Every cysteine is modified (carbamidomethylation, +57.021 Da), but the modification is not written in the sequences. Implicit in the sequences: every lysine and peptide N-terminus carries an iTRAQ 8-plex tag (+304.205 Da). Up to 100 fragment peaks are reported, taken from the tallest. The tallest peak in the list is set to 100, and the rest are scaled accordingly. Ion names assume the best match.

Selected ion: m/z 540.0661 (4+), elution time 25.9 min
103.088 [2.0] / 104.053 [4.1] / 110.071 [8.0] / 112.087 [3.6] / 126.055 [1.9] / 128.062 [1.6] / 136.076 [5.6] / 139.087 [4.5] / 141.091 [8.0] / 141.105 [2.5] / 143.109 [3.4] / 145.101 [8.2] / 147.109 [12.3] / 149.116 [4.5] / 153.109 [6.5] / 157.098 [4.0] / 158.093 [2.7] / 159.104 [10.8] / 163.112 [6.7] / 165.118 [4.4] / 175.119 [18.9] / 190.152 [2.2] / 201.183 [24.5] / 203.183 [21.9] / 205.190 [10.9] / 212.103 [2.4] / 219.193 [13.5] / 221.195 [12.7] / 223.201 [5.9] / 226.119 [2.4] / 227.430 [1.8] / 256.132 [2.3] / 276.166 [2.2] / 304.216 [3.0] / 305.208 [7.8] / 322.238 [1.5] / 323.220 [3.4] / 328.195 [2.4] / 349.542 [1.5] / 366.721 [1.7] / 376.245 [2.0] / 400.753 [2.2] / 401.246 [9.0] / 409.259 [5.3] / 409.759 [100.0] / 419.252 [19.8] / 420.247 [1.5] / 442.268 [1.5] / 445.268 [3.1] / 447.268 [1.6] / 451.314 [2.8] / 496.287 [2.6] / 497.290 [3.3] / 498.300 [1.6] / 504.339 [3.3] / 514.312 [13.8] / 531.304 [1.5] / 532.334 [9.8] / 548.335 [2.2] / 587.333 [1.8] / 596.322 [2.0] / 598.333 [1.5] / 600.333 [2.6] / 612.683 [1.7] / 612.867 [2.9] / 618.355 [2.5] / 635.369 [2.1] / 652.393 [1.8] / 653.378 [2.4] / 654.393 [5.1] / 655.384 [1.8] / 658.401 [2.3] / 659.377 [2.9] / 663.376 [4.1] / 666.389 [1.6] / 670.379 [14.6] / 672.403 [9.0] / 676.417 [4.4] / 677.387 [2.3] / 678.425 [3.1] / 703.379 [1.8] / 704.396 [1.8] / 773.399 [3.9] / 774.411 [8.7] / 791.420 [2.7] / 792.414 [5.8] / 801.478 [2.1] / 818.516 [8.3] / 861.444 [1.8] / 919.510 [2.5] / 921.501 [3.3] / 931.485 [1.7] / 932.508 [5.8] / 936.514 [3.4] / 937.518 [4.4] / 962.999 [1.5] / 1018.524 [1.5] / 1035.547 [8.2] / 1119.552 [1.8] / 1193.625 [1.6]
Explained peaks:
y_1 +R: 175.119
y_2 2+ +K: 304.216
y_4 +PN: 818.516
y_4 2+: 409.759
b_1 +N: 419.252
b_2 +L: 532.334
b_3 +M: 663.376
b_4 +E: 792.414
b_5 2+ +K: 612.867
b_6 2+ +D: 670.379
y_1-NH3: 158.093
y_4-NH3: 801.478
y_4-NH3 2+: 401.246
b_4-H2O: 774.411
a_2: 504.339
imm. M: 104.053
imm. R-NH3: 112.087
Potential peptides:
- NLMEKDPNKR (99%)
Chemical formula: C72[13C]21H161N26[15N]3O26S
Monoisotopic mass: 2156.2504 Da
Precursor error: -7.0 ppm
Explained intensity: 38%
Neutral mass: 2156.235 Da

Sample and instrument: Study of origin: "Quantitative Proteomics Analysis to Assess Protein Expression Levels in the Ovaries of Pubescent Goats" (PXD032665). Derived from Capra hircus. Proteins were digested with trypsin. Spectra from Q Exactive HF.